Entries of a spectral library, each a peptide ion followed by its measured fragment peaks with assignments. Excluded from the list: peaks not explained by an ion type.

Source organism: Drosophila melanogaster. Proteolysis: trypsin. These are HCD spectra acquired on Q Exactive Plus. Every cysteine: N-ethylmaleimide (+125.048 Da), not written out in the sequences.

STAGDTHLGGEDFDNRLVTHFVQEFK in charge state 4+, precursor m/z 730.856
228.134 8 int(VQ)
242.114 13 b3-18
294.181 18 y2
467.743 4 y7^2+
506.613 8 y12^3+
551.284 4 y4
593.978 8 y14^3+
650.352 8 y5
666.073 4 y23^4+
666.323 4 y23^4+ isotope
683.833 14 y24^4+
684.083 17 y24^4+ isotope
709.095 10 y25^4+
709.345 17 y25^4+ isotope
709.596 11 y25^4+ 2nd isotope
713.347 7 y18^3+
726.349 16 precursor-18^4+
726.601 27 precursor-17^4+
726.851 22 precursor-17^4+ isotope
751.042 5 y19^3+
759.415 14 y12^2+
783.361 4 b8
796.729 11 y20^3+
797.415 17 y6
830.412 15 y21^3+
876.410 8 b24^3+
887.762 35 y23^3+
890.464 8 y14^2+
911.441 100 y24^3+
945.123 9 y25^3+
993.963 7 b19^2+
1041.007 5 y17^2+
1069.519 30 y18^2+
1126.060 13 y19^2+
1141.470 4 b12
Confidence: 0.99

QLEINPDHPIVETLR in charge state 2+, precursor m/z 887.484
175.119 10 y1
214.155 6 a2
225.123 5 b2-17
242.150 12 b2
353.184 4 b3-18
354.167 5 b3-17
371.193 14 b3
389.252 4 y3
466.268 5 b4-18
484.279 5 b4
518.295 4 y4
580.310 6 b5-18
588.824 9 y10^2+
598.322 7 b5
617.364 4 y5
645.843 7 y11^2+
702.386 7 y12^2+
766.908 6 y13^2+
827.499 23 y7
878.476 34 precursor-18^2+
878.969 100 precursor-17^2+
947.457 5 b8
964.558 14 y8
1176.641 42 y10
1290.682 14 y11
1403.766 6 y12
Confidence: 0.99

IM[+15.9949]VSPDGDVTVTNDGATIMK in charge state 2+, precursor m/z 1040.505
147.113 3 y1
187.108 4 int(VS)
197.129 5 b2-64
247.111 5 int(M[+15.9949]V)
261.127 79 b2
278.153 11 y2
296.197 3 b3-64
316.132 2 int(M[+15.9949]VS-18)
332.200 2 a3
334.143 8 int(M[+15.9949]VS)
360.195 37 b3
383.229 5 b4-64
385.136 6 int(PDGD)
391.237 5 y3
419.233 9 a4
429.217 14 b4-18
430.196 3 int(VTND)
447.227 50 b4
484.203 4 int(PDGDV)
492.285 8 y4
620.344 14 y6
659.308 4 b6
735.372 5 y7
813.346 2 b8-18
817.392 26 y16^2+
831.352 4 b8
849.413 10 y8
860.907 15 y17^2+
910.442 5 y18^2+
912.408 3 b9-18
930.424 8 b9
950.461 37 y9
983.955 2 y19^2+
1008.498 8 precursor-64^2+
1049.530 14 y10
1112.532 4 b11-18
1130.539 5 b11
1150.578 35 y11
1249.648 13 y12
1364.676 5 y13
1421.695 17 y14
1536.722 5 y15
1615.762 6 y16-18
1633.775 100 y16
1702.801 3 y17-18
1703.795 3 y17-17
1720.808 31 y17
1819.876 18 y18
Confidence: 0.99

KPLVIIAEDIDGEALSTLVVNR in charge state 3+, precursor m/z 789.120
175.119 29 y1
185.128 25 int(IA)
187.072 17 int(GE)
199.181 34 int(II-28)
201.087 16 int(AE)
201.124 17 int(LS)
211.144 13 b4-17^2+
215.139 13 int(TL)
227.176 46 int(II)
229.119 12 int(DI)
258.109 21 int(GEA)
289.162 31 y2
302.099 16 int(DGE)
310.213 13 int(PLV)
316.114 14 int(AED)
373.136 13 int(DGEA)
388.231 66 y3
429.198 12 int(IAED)
438.308 23 b4
487.299 98 y4
490.297 12 b9^2+
551.392 25 b5
600.383 70 y5
604.351 14 b11^2+
632.863 15 b12^2+
664.476 32 b6
697.383 40 b13^2+
701.431 93 y6
732.902 31 b14^2+
735.513 20 b7
864.562 12 b8
874.476 14 b17-18^2+
901.548 100 y8
972.589 56 y9
979.578 66 b9
1092.668 33 b10
1101.632 12 y10
1158.651 17 y11
1207.696 28 b11
1264.717 16 b12
1273.679 26 y12
1393.762 17 b13
1464.798 29 b14
Confidence: 0.99